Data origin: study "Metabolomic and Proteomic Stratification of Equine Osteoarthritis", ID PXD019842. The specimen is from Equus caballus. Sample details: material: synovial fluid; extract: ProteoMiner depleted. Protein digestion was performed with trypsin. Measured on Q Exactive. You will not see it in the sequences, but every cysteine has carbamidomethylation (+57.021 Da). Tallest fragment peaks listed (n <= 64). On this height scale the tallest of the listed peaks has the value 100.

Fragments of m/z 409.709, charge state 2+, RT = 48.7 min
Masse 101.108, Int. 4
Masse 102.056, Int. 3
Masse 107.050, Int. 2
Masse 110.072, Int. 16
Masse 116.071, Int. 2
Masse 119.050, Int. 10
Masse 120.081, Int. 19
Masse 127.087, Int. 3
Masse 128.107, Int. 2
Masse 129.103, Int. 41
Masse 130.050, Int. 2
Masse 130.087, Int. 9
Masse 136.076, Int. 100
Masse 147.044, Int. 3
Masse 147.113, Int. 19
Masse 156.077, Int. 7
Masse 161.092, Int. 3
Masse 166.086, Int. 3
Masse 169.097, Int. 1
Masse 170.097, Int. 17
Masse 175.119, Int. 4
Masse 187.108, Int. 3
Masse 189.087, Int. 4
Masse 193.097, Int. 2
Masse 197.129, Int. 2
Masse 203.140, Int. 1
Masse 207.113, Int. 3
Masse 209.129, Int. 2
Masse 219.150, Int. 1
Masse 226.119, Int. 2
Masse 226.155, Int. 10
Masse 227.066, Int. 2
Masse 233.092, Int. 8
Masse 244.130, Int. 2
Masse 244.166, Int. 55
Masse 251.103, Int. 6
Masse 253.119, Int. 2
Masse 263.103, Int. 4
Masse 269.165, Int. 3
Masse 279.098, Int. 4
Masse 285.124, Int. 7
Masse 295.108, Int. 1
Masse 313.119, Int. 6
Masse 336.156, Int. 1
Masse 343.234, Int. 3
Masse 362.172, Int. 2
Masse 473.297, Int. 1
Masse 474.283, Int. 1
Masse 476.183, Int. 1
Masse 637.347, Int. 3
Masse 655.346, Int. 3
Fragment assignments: 116.07 = y1 +P; 244.17 = y2 +K; 343.23 = y3 +V; 233.09 = b2 +TM; 476.18 = b5 +GDA; 226.16 = y2-H2O; 101.11 = K immonium
Candidate peptides: {"TMGDAVKP": "95%"}
Modifications: none
Elemental formula: C34H59N9O12S
Calculated mass: 817.4004 Da
Explained intensity: 20%
Source protein: RNA uridylyltransferase (TUT7, A0A3Q2GWX2)
Location: 14-21
Species: Equus caballus
Termini: one end was not made by the enzyme
Order not fixed by the main ion series: T1-M2, G3-A5